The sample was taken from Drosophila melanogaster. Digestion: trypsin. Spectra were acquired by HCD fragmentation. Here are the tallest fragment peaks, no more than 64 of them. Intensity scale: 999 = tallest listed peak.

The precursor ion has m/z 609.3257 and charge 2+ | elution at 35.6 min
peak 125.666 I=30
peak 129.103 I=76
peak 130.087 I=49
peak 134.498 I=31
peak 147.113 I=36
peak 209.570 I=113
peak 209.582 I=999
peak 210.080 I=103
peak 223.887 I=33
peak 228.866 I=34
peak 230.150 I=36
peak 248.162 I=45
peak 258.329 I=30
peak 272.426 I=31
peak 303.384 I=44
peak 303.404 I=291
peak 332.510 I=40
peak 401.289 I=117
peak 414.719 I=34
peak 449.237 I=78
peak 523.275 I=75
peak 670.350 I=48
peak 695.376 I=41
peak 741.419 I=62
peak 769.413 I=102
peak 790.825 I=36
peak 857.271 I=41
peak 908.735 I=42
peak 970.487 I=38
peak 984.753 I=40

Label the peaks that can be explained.
769.413 [b6] | 449.237 [y4] | 129.103 [y1-H2O] | 523.275 [b4] | 741.419 [a6] | 130.087 [y1-NH3] | 670.350 [b5] | 248.162 [y2] | 695.376 [y6] | 970.487 [b8] | 230.150 [y2-H2O] | 147.113 [y1]

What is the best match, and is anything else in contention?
{"TRQHFVSNTK": 0.99}

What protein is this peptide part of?
Carnitine palmitoyltransferase 2 (CPT2, Q9VZW7), residues 300 to 309.

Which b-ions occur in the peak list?
b4, b5, b6 and b8.